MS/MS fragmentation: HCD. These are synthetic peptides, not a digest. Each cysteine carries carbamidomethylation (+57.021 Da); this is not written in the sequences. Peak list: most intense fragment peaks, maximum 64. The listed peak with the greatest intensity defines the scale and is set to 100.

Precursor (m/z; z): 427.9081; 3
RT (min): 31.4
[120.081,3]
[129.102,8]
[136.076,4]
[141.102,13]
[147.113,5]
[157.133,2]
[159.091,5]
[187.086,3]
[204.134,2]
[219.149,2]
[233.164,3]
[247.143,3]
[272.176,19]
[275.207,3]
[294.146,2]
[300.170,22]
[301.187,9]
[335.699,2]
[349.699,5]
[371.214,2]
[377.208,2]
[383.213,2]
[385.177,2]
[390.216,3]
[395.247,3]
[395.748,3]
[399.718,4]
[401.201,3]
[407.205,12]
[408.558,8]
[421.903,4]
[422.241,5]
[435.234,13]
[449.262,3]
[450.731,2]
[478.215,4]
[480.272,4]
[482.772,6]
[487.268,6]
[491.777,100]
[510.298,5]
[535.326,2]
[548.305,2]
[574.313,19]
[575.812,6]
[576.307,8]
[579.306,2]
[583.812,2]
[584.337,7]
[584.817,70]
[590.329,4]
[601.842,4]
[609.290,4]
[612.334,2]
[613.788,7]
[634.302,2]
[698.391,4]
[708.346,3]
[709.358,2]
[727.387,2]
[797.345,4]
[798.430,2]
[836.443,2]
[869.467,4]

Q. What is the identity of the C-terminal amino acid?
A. Lysine, i.e. K.

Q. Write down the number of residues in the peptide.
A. 10 amino acid residues.

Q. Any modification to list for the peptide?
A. No, none.

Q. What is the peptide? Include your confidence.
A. IWLAAHWEKK
P(correct): 99%

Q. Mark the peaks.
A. 129.10 = y1-H2O+; 147.11 = y1+; 159.09 = W immonium; 272.18 = a2+; 275.21 = y2+; 300.17 = b2+; 395.25 = b3-H2O+; 399.72 = y6++; 421.90 = precursor-H2O+++; 422.24 = precursor-H2O+++ isotope; 435.23 = y7++; 482.77 = y8-H2O++; 491.78 = y8++; 575.81 = y9-H2O++; 576.31 = y9-NH3++; 584.82 = y9++; 590.33 = y4+; 727.39 = y5+; 798.43 = y6+; 869.47 = y7+

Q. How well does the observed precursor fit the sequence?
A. A theoretical m/z of 427.9083 puts the error at -0.4 ppm.

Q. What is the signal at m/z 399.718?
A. You are looking at y6++ at m/z 399.718, which corresponds to the last 6 residues (AHWEKK), charge 2+.

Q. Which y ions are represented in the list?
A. y1, y2, y4, y5, y6, y7, y8 and y9.